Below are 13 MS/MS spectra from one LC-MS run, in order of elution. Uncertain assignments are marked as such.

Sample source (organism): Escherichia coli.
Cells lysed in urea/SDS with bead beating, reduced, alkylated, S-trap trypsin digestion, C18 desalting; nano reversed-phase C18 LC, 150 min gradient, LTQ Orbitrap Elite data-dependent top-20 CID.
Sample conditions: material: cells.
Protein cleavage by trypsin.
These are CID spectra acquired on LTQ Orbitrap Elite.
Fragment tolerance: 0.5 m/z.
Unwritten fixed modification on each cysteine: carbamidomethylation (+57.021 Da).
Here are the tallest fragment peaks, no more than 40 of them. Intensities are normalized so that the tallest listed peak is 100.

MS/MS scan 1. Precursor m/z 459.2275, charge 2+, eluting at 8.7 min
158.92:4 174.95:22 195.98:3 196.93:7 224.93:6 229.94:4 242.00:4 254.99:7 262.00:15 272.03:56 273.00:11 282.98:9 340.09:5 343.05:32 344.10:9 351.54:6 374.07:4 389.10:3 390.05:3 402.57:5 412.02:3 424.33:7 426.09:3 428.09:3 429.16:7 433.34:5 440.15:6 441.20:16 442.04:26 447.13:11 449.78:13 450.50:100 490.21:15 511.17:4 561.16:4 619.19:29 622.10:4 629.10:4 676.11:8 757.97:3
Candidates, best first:
#1 QLDNGQSR (confidence 95%)
Protein match: Aspartate-semialdehyde dehydrogenase (asd, P0A9R0)
Organism: Escherichia coli
Measured neutral mass: 916.440 Da
Labelled peaks: [(174.95, "y1"), (224.93, "b2-NH3"), (242.00, "b2"), (262.00, "y2"), (272.03, "y5-H2O++"), (340.09, "b3-NH3"), (429.16, "y4-H2O"), (447.13, "y4"), (450.50, "parent-H2O++"), (511.17, "b5-NH3"), (561.16, "y5"), (676.11, "y6")]

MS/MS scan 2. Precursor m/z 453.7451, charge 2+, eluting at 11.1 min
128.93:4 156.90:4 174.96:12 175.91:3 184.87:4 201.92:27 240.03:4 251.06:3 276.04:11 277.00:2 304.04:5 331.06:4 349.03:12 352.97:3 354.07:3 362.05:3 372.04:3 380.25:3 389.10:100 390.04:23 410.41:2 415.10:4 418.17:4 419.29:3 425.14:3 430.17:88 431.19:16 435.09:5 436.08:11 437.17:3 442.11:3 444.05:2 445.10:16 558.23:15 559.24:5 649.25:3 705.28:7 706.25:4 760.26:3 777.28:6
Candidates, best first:
#1 SNFKPSAR (confidence 90%)
Protein match: Luciferase-like monooxygenase (yhbW, P0ADV5)
Organism: Escherichia coli
Measured neutral mass: 905.476 Da
Labelled peaks: [(174.96, "y1"), (184.87, "b2-NH3"), (201.92, "b2"), (331.06, "b3-H2O"), (349.03, "b3"), (430.17, "y4"), (431.19, "y4 isotope"), (558.23, "y5"), (559.24, "y5 isotope"), (705.28, "y6"), (706.25, "y6 isotope")]

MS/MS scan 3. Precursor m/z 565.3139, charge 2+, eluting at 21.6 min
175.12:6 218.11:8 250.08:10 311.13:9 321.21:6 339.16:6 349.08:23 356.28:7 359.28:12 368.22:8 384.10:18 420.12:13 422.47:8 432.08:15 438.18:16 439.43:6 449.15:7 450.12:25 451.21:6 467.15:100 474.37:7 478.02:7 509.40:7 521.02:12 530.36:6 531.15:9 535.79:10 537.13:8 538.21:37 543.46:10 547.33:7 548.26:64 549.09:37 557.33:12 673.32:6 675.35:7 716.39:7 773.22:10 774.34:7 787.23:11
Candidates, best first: unassigned
Measured neutral mass: 1128.613 Da

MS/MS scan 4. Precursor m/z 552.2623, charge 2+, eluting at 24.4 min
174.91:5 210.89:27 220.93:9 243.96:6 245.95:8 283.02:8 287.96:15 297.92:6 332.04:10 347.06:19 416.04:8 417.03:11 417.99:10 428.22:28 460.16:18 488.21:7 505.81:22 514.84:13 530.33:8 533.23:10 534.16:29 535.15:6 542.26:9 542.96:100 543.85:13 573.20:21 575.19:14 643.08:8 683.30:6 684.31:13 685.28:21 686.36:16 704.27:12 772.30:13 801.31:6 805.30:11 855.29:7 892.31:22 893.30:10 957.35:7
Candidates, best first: no peptide assigned
Measured neutral mass: 1102.510 Da

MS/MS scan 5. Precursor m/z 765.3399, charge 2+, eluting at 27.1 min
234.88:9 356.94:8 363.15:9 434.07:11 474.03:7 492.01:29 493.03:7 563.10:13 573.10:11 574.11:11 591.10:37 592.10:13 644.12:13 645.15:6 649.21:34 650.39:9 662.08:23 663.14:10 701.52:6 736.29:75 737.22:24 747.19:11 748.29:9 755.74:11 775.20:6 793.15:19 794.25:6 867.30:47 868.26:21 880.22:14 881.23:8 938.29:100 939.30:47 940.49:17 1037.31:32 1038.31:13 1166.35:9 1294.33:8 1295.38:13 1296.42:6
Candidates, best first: unidentified
Measured neutral mass: 1528.665 Da

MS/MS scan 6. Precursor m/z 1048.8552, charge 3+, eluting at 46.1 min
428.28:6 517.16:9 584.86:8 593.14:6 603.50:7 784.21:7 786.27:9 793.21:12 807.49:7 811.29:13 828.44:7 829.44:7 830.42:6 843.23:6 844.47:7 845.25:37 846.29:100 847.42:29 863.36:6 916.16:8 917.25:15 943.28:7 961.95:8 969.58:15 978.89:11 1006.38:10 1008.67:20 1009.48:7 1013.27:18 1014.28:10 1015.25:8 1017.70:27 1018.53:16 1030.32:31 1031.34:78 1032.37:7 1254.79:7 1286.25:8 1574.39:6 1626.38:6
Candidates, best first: no confident match
Measured neutral mass: 3143.544 Da

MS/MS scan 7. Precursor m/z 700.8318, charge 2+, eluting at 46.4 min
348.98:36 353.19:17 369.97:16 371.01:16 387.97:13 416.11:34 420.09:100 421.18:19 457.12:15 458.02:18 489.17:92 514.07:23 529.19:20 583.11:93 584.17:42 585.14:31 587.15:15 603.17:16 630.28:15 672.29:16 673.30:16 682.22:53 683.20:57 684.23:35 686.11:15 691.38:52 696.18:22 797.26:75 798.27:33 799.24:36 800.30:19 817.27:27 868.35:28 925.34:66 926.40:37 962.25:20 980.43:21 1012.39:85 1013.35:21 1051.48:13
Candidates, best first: no reliable match
Measured neutral mass: 1399.649 Da

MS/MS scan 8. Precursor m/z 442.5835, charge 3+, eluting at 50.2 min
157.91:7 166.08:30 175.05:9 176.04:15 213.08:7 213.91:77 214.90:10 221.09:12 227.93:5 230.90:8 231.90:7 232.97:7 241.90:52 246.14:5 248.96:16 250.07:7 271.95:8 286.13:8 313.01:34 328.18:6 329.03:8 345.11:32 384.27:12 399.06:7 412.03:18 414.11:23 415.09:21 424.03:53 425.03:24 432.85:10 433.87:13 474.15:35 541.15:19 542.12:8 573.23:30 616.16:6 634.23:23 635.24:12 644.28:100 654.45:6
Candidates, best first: no peptide assigned
Measured neutral mass: 1324.729 Da

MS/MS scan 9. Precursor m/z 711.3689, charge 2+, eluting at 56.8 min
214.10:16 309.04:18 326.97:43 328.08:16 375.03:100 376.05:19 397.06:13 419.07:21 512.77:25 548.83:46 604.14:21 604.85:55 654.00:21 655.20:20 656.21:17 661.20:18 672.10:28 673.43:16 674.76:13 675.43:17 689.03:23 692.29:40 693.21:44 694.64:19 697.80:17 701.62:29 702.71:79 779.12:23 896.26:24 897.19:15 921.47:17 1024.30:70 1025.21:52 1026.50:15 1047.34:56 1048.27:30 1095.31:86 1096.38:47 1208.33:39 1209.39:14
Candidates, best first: no confident match
Measured neutral mass: 1420.723 Da

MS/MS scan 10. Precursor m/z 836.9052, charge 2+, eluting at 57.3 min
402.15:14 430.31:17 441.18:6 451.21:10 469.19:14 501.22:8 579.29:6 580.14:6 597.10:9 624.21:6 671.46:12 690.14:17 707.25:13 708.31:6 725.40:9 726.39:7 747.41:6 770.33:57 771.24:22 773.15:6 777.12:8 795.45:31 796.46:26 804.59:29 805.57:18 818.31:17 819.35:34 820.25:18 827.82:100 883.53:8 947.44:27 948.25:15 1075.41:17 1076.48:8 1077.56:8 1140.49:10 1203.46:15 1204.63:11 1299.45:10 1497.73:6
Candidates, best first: no reliable match
Measured neutral mass: 1671.796 Da

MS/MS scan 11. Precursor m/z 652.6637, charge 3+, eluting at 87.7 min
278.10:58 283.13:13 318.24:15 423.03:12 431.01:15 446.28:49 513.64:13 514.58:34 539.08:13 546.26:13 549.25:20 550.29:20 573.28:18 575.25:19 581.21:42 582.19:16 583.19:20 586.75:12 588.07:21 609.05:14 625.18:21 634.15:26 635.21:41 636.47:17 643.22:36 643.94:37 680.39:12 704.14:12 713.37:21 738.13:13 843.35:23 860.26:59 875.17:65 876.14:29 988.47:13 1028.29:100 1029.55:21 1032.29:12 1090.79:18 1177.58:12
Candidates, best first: no confident match
Measured neutral mass: 1954.969 Da

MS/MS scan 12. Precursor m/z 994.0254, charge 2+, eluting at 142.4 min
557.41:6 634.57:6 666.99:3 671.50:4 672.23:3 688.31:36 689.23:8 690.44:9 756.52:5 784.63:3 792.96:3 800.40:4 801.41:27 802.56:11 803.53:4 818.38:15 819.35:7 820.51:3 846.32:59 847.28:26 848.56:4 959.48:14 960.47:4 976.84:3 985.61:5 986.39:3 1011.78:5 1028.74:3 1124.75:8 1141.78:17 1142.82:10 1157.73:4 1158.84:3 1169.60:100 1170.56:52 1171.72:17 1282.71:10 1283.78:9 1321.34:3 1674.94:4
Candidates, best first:
#1 QLAFNMLPLLPDSEGSVR (confidence 90%)
Protein match: USG-1 protein (usg, P08390)
Organism: Escherichia coli
Measured neutral mass: 1986.036 Da
Labelled peaks: [(557.41, "b5-NH3"), (688.31, "b6-NH3"), (689.23, "b6-NH3 isotope"), (800.40, "b7-H2O"), (801.41, "b7-NH3"), (802.56, "b7-NH3 isotope"), (818.38, "b7"), (819.35, "b7 isotope"), (846.32, "y8"), (847.28, "y8 isotope"), (959.48, "y9"), (960.47, "y9 isotope"), (1028.74, "b9"), (1124.75, "b10-NH3"), (1141.78, "b10"), (1142.82, "b10 isotope"), (1169.60, "y11"), (1170.56, "y11 isotope"), (1282.71, "y12"), (1283.78, "y12 isotope"), (1674.94, "y15")]

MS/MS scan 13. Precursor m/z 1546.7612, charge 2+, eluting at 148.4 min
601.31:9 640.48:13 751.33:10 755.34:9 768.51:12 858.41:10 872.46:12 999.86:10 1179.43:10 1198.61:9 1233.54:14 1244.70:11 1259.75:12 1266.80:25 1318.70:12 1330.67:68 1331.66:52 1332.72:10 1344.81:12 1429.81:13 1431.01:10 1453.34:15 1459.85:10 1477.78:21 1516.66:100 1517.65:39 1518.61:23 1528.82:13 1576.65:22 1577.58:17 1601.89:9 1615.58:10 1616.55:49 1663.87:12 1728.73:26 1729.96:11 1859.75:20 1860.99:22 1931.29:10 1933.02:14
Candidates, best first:
#1 AANAFDVDGETAAMLVSVAM[Oxidation]NDDQPIAVLK (confidence 90%)
Protein match: Multiphosphoryl transfer protein (fruB, P69812)
Organism: Escherichia coli
Measured neutral mass: 3091.508 Da
Labelled peaks: [(640.48, "y6"), (751.33, "y7-NH3"), (768.51, "y7"), (1233.54, "b13"), (1259.75, "y11"), (1330.67, "y12"), (1331.66, "y12 isotope"), (1429.81, "y13"), (1431.01, "y13 isotope"), (1477.78, "b15"), (1516.66, "y14"), (1517.65, "y14 isotope"), (1576.65, "b16"), (1577.58, "b16 isotope"), (1663.87, "b17"), (1728.73, "y16"), (1859.75, "y17")]